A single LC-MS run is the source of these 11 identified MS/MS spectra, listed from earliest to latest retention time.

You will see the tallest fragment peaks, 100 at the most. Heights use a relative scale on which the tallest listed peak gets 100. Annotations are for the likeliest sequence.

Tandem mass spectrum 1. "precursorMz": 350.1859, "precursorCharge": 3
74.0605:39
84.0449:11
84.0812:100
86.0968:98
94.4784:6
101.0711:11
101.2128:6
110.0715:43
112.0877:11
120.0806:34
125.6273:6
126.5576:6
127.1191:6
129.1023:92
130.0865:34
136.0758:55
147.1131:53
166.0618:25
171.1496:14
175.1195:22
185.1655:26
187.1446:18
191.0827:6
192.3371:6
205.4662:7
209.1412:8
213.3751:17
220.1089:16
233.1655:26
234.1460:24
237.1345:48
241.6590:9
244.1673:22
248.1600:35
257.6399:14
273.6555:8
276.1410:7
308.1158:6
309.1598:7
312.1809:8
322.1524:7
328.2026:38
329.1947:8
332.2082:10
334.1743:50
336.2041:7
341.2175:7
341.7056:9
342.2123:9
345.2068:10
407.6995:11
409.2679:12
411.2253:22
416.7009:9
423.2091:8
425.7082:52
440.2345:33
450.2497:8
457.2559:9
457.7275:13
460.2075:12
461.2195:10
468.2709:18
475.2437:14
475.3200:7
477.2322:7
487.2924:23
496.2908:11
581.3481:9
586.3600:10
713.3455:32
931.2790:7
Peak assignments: 147.11 -> y1, 74.06 -> y1 2+, 248.16 -> y2, 411.23 -> y3, 713.35 -> y7, 425.71 -> y8 2+, 475.24 -> y9 2+, 336.20 -> b3, 450.25 -> b5, 129.10 -> y1-H2O, 130.09 -> y1-NH3, 416.70 -> y8-H2O 2+, 171.15 -> a2, 84.08 -> imm K-NH3, 110.07 -> imm H, 136.08 -> imm Y
Leading candidate: VVHGGSTYTK, 99%

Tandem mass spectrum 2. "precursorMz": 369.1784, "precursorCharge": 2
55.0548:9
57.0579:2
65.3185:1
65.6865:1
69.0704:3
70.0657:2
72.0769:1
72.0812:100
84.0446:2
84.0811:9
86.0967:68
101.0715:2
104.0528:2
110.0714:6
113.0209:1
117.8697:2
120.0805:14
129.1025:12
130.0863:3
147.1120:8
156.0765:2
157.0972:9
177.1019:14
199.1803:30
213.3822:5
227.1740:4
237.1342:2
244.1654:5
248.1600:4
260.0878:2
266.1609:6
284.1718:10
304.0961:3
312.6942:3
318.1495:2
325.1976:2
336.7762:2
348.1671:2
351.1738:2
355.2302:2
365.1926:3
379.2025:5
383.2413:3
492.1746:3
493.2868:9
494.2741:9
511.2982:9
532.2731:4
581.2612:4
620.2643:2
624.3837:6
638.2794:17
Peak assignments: 147.11 -> y1, 248.16 -> y2, 379.20 -> y3, 581.26 -> y5, 638.28 -> y6, 157.10 -> b2, 130.09 -> y1-NH3, 620.26 -> y6-H2O, 129.10 -> a2, 260.09 -> GSD internal, 72.08 -> imm V, 84.08 -> imm K-NH3, 104.05 -> imm M
Leading candidate: VGSDMTK, 95%

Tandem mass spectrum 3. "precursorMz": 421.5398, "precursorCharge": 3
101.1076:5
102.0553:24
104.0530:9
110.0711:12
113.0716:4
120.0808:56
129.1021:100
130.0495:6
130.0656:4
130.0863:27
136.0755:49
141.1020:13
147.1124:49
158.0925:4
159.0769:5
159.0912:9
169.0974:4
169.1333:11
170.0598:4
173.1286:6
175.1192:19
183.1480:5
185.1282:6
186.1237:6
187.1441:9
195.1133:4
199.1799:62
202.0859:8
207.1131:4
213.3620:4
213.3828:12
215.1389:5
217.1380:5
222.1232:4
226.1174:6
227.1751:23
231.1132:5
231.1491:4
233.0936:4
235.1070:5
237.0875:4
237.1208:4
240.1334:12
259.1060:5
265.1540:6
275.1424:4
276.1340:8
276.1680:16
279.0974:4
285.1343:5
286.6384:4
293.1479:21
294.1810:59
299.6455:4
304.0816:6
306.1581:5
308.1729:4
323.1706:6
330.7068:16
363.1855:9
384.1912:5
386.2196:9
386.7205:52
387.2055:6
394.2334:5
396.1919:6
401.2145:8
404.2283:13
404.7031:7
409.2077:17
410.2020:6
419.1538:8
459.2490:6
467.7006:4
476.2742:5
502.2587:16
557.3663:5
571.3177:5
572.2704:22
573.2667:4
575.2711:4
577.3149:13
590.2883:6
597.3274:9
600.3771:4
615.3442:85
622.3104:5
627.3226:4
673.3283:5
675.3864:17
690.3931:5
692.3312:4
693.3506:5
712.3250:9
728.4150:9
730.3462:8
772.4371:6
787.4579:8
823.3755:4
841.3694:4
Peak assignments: 147.11 -> y1, 294.18 -> y2, 409.21 -> y3, 572.27 -> y4, 286.64 -> y4 2+, 730.35 -> y6, 404.23 -> b3, 590.29 -> b5, 129.10 -> y1-H2O, 130.09 -> y1-NH3, 276.17 -> y2-H2O, 712.33 -> y6-H2O, 841.37 -> y7-H2O, 240.13 -> b2-NH3, 120.08 -> b2-H2O 2+, 386.22 -> b3-H2O, 387.21 -> b3-NH3, 573.27 -> b5-NH3, 101.11 -> a1, 102.06 -> imm E, 136.08 -> imm Y
Leading candidate: KQFEGTYDFK, 99%

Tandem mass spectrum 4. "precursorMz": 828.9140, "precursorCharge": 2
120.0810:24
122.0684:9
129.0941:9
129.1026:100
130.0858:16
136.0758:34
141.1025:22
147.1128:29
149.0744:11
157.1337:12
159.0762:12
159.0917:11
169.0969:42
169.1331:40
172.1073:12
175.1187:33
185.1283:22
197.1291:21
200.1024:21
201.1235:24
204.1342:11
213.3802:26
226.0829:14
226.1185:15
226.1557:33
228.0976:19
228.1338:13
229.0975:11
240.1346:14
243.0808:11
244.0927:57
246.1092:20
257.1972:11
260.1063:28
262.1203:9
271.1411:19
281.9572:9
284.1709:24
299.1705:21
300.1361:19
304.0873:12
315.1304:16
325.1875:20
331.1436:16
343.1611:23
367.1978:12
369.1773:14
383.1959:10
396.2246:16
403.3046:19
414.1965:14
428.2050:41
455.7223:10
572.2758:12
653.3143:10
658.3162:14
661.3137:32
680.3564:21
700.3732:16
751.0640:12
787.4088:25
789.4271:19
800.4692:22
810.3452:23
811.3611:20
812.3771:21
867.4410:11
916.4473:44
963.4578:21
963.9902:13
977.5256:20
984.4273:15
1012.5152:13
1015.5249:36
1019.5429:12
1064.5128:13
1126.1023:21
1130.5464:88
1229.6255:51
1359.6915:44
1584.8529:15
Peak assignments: 147.11 -> y1, 284.17 -> y2, 787.41 -> y6, 916.45 -> y7, 1015.52 -> y8, 1130.55 -> y9, 1229.63 -> y10, 185.13 -> b2, 299.17 -> b3, 129.10 -> y1-H2O, 130.09 -> y1-NH3, 157.13 -> a2, 315.13 -> ANE internal, 343.16 -> NEV internal, 414.20 -> ANEV internal, 120.08 -> imm F
Leading candidate: LANEVDVEFNELHK, 99%

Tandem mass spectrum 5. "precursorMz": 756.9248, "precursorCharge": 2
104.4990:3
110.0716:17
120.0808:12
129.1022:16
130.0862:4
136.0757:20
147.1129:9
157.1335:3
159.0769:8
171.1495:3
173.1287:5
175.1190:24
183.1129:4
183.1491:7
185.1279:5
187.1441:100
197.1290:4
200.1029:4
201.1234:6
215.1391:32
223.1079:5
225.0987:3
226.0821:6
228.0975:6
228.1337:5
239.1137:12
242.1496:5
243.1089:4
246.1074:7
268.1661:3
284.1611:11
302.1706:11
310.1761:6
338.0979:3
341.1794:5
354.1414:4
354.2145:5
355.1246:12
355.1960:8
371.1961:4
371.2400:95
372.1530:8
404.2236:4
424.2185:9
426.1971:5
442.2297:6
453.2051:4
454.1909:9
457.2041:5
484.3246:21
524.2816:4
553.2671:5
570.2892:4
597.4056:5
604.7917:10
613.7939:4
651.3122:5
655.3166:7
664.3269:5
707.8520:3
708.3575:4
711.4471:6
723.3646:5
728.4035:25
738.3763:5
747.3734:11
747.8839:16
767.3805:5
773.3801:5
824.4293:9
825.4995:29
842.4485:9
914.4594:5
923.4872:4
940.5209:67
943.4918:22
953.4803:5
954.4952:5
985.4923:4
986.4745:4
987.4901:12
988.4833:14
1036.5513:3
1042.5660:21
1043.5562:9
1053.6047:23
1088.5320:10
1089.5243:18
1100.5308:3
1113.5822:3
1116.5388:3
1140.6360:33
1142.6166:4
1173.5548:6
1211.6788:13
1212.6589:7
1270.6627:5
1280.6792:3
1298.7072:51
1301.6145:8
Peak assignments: 175.12 -> y1, 371.24 -> y3, 484.32 -> y4, 597.41 -> y5, 940.52 -> y8, 1053.60 -> y9, 1140.64 -> y10, 1211.68 -> y11, 1298.71 -> y12, 215.14 -> b2, 302.17 -> b3, 354.21 -> y3-NH3, 923.49 -> y8-NH3, 197.13 -> b2-H2O, 284.16 -> b3-H2O, 355.20 -> b4-H2O, 442.23 -> b5-H2O, 187.14 -> a2, 159.08 -> SA internal, 173.13 -> IS-CO internal, 183.11 -> IS-H2O internal, 201.12 -> IS internal, 228.10 -> SAS-H2O internal, 228.13 -> LN internal, 246.11 -> SAS internal, 457.20 -> LNND internal
Leading candidate: TISASLNNDLIPVR, 99%

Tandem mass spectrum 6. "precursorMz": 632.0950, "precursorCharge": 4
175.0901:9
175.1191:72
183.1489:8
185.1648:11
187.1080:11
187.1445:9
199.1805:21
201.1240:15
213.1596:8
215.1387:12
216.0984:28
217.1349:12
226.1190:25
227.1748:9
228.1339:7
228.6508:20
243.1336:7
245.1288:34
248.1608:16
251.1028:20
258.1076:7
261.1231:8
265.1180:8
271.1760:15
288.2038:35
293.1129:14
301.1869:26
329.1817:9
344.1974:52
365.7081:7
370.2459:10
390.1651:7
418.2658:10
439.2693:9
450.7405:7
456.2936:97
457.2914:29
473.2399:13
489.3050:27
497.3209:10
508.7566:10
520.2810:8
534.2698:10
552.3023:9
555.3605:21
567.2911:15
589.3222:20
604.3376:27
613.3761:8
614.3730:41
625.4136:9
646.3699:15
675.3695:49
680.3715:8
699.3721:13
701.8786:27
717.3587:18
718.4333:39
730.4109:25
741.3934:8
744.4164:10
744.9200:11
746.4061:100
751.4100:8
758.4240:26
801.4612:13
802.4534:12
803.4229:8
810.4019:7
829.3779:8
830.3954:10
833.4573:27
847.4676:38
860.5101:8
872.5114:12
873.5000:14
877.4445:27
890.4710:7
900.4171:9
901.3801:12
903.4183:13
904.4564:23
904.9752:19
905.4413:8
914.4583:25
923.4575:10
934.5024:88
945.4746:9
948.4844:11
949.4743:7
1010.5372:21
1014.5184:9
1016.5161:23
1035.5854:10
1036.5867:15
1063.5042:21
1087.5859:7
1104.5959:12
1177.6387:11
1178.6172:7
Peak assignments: 175.12 -> y1, 288.20 -> y2, 456.29 -> y4, 228.65 -> y4 2+, 555.36 -> y5, 847.47 -> y7, 1010.54 -> y8, 497.32 -> b4, 625.41 -> b5, 1177.64 -> b9, 589.32 -> b9 2+, 701.88 -> b11 2+, 758.42 -> b12 2+, 271.18 -> y2-NH3, 439.27 -> y4-NH3, 390.17 -> PYE internal
Leading candidate: RINLKPYEYPQLYEYVPAIR, 99%
Probably mixed in: SAGITSLVMDLR, 2+, precursor 631.84. Ions: 216.10 -> b3, 329.18 -> b4, 534.27 -> y4, 833.46 -> y7, 934.50 -> y8

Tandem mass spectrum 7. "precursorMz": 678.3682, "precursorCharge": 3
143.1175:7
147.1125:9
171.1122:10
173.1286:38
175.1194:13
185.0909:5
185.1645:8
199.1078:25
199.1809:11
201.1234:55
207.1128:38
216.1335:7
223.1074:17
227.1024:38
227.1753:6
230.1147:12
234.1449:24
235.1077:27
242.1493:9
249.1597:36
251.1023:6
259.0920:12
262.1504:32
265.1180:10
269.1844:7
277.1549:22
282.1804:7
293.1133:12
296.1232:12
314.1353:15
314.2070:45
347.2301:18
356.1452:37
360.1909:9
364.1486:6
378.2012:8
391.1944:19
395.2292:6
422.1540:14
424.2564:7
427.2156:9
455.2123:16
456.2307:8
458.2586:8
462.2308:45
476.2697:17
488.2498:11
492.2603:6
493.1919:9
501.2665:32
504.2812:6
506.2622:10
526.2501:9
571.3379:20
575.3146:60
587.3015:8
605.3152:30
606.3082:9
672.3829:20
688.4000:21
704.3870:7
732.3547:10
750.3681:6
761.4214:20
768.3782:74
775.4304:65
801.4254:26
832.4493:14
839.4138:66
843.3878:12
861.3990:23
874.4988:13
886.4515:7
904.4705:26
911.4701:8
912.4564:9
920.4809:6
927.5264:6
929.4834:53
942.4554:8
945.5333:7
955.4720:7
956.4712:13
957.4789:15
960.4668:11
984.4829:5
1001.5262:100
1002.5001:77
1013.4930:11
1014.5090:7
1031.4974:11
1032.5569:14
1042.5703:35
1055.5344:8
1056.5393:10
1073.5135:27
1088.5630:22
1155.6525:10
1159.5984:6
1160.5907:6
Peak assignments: 175.12 -> y1, 262.15 -> y2, 462.23 -> y4, 575.31 -> y5, 688.40 -> y6, 775.43 -> y7, 904.47 -> y8, 1001.53 -> y9, 501.27 -> y9 2+, 1088.56 -> y10, 1159.60 -> y11, 391.19 -> b3, 504.28 -> b4, 704.39 -> b6, 761.42 -> b7, 874.50 -> b8, 945.53 -> b9, 1032.56 -> b10, 223.11 -> y4-NH3 2+, 886.45 -> y8-H2O, 984.48 -> y9-NH3, 492.26 -> y9-H2O 2+, 927.53 -> b9-H2O, 235.11 -> a2, 242.15 -> GLA internal, 296.12 -> SPE-H2O internal, 314.14 -> SPE internal, 314.21 -> ISI internal, 427.22 -> PESI internal
Leading candidate: FDKISIGLASPESILAESR, 99%
Probably mixed in: LYTQPEEVAYAYEELSK, 3+, precursor 678.33. Ions: 147.11 -> y1, 234.14 -> y2, 277.15 -> b2, 347.23 -> y3, 378.20 -> b3, 476.27 -> y4, 506.26 -> b4, 605.32 -> y5, 732.35 -> b6, 768.38 -> y6, 839.41 -> y7, 861.40 -> b7, 960.47 -> b8, 1031.50 -> b9, 1073.51 -> y9

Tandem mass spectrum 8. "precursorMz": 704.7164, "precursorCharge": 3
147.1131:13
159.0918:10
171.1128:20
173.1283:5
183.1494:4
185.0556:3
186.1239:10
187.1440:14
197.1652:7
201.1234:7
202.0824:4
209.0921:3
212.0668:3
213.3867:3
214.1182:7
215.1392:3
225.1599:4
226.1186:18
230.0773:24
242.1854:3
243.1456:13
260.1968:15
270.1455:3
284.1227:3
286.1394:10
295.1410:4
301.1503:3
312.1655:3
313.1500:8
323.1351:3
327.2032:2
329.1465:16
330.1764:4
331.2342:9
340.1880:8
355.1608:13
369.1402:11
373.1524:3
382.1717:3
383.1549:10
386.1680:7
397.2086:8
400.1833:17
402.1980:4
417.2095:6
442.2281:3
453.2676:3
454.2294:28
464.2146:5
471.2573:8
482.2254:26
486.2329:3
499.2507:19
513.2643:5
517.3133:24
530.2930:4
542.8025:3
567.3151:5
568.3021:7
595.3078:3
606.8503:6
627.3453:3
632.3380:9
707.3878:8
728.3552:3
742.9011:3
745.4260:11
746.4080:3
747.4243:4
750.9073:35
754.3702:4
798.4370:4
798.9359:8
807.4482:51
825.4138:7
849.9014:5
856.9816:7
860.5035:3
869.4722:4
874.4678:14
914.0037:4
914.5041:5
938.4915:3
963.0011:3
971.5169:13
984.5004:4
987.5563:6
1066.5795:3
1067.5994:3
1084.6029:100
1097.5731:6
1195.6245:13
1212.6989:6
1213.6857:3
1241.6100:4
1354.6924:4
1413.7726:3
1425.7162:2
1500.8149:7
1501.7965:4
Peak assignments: 147.11 -> y1, 260.20 -> y2, 331.23 -> y3, 517.31 -> y4, 632.34 -> y5, 745.43 -> y6, 874.47 -> y7, 987.56 -> y8, 1084.60 -> y9, 542.80 -> y9 2+, 1212.70 -> y10, 606.85 -> y10 2+, 1413.77 -> y12, 707.39 -> y12 2+, 1500.81 -> y13, 750.91 -> y13 2+, 807.45 -> y14 2+, 856.98 -> y15 2+, 914.00 -> y16 2+, 971.52 -> y17 2+, 171.11 -> b2, 286.14 -> b3, 400.18 -> b4, 499.25 -> b5, 242.19 -> y2-H2O, 798.44 -> y14-H2O 2+, 798.94 -> y14-NH3 2+, 963.00 -> y17-NH3 2+, 382.17 -> b4-H2O, 383.15 -> b4-NH3, 482.23 -> b5-NH3, 595.31 -> b6-NH3, 471.26 -> a5, 173.13 -> IS-CO internal, 186.12 -> NV-CO internal, 201.12 -> IS internal, 202.08 -> SN internal, 214.12 -> NV internal, 230.08 -> DN internal, 243.15 -> NK internal, 312.17 -> SNK-H2O internal, 327.20 -> NVI internal, 329.15 -> DNV internal, 330.18 -> SNK internal, 340.19 -> PIE internal, 373.15 -> DWA internal, 402.20 -> ISSN internal, 417.21 -> SSNK internal, 442.23 -> LDNV internal, 453.27 -> PIEL internal, 486.23 -> LDWA internal, 159.09 -> imm W, 914.50 -> y16 2+ isotope
Leading candidate: GLDNVISSNKPIELDWALK, 99%

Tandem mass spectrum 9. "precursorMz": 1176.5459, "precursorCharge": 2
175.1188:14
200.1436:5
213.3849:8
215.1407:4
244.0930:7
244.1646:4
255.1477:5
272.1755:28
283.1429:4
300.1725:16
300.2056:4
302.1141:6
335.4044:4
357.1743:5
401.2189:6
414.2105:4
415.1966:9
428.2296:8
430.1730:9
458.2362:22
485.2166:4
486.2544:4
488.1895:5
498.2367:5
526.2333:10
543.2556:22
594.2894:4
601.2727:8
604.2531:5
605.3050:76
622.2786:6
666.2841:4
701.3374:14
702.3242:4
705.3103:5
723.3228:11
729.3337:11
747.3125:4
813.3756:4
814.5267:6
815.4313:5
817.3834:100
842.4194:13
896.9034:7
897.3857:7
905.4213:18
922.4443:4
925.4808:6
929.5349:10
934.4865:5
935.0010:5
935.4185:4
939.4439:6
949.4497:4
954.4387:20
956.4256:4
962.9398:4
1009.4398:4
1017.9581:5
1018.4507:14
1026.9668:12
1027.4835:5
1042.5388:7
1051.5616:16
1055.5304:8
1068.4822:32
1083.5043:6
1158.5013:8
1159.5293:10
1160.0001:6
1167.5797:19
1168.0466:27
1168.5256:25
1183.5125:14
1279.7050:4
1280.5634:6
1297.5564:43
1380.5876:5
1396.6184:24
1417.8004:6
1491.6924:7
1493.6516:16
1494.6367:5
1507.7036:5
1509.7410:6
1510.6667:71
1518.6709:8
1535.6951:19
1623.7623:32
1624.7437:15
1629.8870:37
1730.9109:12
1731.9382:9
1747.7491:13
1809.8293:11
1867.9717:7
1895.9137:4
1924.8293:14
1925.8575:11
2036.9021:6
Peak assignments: 175.12 -> y1, 401.22 -> y3, 458.24 -> y4, 605.31 -> y5, 817.38 -> y7, 954.44 -> y8, 1068.48 -> y9, 1183.51 -> y10, 1297.56 -> y11, 1396.62 -> y12, 1510.67 -> y13, 1623.76 -> y14, 1809.83 -> y15, 905.42 -> y15 2+, 962.94 -> y16 2+, 1026.97 -> y17 2+, 1083.50 -> y18 2+, 300.17 -> b2, 428.23 -> b3, 543.26 -> b4, 729.33 -> b5, 842.42 -> b6, 1055.53 -> b8, 1535.70 -> b12, 702.32 -> y6-H2O, 1493.65 -> y13-NH3, 896.90 -> y15-NH3 2+, 1017.96 -> y17-H2O 2+, 1018.45 -> y17-NH3 2+, 526.23 -> b4-NH3, 939.44 -> b7-NH3, 1518.67 -> b12-NH3, 272.18 -> a2, 701.34 -> a5, 1507.70 -> a12, 244.09 -> QD internal, 302.11 -> DW internal, 357.17 -> IQD internal, 414.21 -> WIN internal, 415.20 -> DWI internal, 430.17 -> QDW internal
Leading candidate: WIQDWINVNDNHPDFGPER, 99%

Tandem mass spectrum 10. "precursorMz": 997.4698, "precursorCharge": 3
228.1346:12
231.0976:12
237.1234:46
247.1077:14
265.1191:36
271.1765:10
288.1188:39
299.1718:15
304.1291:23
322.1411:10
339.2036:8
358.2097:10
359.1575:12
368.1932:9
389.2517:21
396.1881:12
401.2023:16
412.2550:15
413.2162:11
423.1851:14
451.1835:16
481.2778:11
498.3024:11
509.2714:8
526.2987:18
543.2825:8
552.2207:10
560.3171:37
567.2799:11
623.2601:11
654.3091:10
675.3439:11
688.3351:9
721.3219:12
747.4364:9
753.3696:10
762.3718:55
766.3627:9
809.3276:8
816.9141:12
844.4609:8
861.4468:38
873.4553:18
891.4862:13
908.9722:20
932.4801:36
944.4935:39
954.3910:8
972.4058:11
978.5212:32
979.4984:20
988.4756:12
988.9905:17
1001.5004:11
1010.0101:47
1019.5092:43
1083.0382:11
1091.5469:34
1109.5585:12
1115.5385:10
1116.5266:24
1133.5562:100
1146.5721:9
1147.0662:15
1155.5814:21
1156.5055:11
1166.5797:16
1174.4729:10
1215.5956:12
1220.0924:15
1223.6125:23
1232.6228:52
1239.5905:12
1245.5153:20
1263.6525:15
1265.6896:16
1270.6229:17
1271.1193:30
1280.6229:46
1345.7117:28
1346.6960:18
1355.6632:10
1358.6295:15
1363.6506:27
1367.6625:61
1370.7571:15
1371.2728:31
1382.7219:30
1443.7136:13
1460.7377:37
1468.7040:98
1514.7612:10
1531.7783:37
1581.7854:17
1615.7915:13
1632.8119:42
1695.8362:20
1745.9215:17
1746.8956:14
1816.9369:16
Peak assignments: 389.25 -> y3, 560.32 -> y5, 675.34 -> y6, 762.37 -> y7, 861.45 -> y8, 932.48 -> y9, 1019.51 -> y10, 1133.56 -> y11, 567.28 -> y11 2+, 1232.62 -> y12, 1345.71 -> y13, 1460.74 -> y14, 1531.78 -> y15, 1632.81 -> y16, 816.91 -> y16 2+, 1745.92 -> y17, 873.46 -> y17 2+, 1816.94 -> y18, 908.97 -> y18 2+, 944.49 -> y19 2+, 1010.01 -> y20 2+, 1091.55 -> y21 2+, 1155.58 -> y22 2+, 1220.09 -> y23 2+, 1270.62 -> y24 2+, 1363.65 -> y26 2+, 265.12 -> b2, 322.14 -> b3, 451.18 -> b4, 809.33 -> b7, 972.41 -> b8, 1174.47 -> b10, 1245.52 -> b11, 543.28 -> y5-NH3, 1001.50 -> y10-H2O, 1115.54 -> y11-H2O, 1116.53 -> y11-NH3, 1215.60 -> y12-NH3, 1443.71 -> y14-NH3, 1514.76 -> y15-NH3, 1615.79 -> y16-NH3, 1083.04 -> y21-NH3 2+, 1146.57 -> y22-H2O 2+, 1147.07 -> y22-NH3 2+, 247.11 -> b2-H2O, 304.13 -> b3-H2O, 954.39 -> b8-H2O, 237.12 -> a2, 423.19 -> a4, 231.10 -> ET internal, 288.12 -> TGE internal, 359.16 -> TEQ internal, 401.20 -> LTAD internal, 1271.12 -> y24 2+ isotope
Leading candidate: YTGETEQYMAALTADLVNSAVSDNGNKK, 99%
Probably mixed in: AAGVNITSGGGMSGSATSVTIR, 2+, precursor 997.50. Ions: 299.17 -> b4, 413.22 -> b5, 526.30 -> b6, 747.44 -> y7, 891.49 -> y9, 978.52 -> y10, 1109.56 -> y11, 1166.58 -> y12, 1223.61 -> y13, 1280.62 -> y14, 1367.66 -> y15, 1468.70 -> y16, 1581.79 -> y17, 1695.84 -> y18

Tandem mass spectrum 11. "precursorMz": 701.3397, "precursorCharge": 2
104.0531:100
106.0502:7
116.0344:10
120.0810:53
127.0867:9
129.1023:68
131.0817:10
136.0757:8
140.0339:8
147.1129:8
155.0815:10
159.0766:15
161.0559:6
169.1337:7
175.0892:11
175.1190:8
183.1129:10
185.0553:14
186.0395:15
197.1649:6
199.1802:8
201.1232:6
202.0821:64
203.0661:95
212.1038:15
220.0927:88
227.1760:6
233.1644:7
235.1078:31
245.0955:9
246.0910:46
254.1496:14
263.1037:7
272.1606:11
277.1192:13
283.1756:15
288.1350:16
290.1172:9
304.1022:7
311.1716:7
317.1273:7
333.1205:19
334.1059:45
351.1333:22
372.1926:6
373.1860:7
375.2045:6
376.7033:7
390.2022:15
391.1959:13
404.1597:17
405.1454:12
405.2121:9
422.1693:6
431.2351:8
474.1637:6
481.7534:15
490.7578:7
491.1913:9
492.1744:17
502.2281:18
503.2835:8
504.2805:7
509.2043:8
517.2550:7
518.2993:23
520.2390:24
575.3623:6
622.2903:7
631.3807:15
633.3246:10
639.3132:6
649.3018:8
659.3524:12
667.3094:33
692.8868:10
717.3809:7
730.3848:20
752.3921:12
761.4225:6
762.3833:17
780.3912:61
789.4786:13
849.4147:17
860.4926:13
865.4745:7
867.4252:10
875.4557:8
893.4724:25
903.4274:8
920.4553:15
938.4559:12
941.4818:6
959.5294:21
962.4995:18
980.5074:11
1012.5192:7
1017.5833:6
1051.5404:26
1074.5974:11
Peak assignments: 106.05 -> y1, 220.09 -> y2, 351.13 -> y3, 422.17 -> y4, 509.20 -> y5, 622.29 -> y6, 263.10 -> b2, 391.20 -> b3, 520.24 -> b4, 667.31 -> b5, 780.39 -> b6, 893.47 -> b7, 980.51 -> b8, 490.76 -> b8 2+, 1051.54 -> b9, 202.08 -> y2-H2O, 203.07 -> y2-NH3, 333.12 -> y3-H2O, 334.11 -> y3-NH3, 404.16 -> y4-H2O, 405.15 -> y4-NH3, 491.19 -> y5-H2O, 492.17 -> y5-NH3, 245.10 -> b2-H2O, 373.19 -> b3-H2O, 502.23 -> b4-H2O, 649.30 -> b5-H2O, 762.38 -> b6-H2O, 875.46 -> b7-H2O, 962.50 -> b8-H2O, 481.75 -> b8-H2O 2+, 235.11 -> a2, 639.31 -> a5, 752.39 -> a6, 131.08 -> SA-CO internal, 159.08 -> SA internal, 183.11 -> IS-H2O internal, 199.18 -> II-CO internal, 201.12 -> IS internal, 227.18 -> II internal, 246.09 -> MN internal, 254.15 -> ISA-H2O internal, 272.16 -> ISA internal, 277.12 -> EF internal, 290.12 -> SAM internal, 317.13 -> AMN internal, 372.19 -> EFI-H2O internal, 390.20 -> EFI internal, 405.21 -> FKE internal, 503.28 -> EFII internal, 518.30 -> KEFI internal, 104.05 -> imm M, 120.08 -> imm F
Leading candidate: DFKEFIISAMNS, 99%
Probably mixed in: KVSFADLVVLAGTAAVENAAR, 3+, precursor 701.39. Ions: 175.12 -> y1, 431.24 -> y4, 730.38 -> y7, 761.42 -> b7, 860.49 -> b8

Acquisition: The sample is from Maribacter sp. MAR_2009_72. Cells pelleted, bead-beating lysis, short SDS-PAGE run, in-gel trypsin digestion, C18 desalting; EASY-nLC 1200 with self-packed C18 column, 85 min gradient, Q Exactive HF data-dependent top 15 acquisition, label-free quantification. The sample: strain: MAR_2009_72 (DSM 29384); material: cells; medium: HaHa_100V with 0.3 g/L casamino acids; treatment: galactose; dose: 2 g/L; time: harvest at OD600 0.25. Proteolysis: trypsin. Recorded with HCD fragmentation (instrument: Q Exactive HF).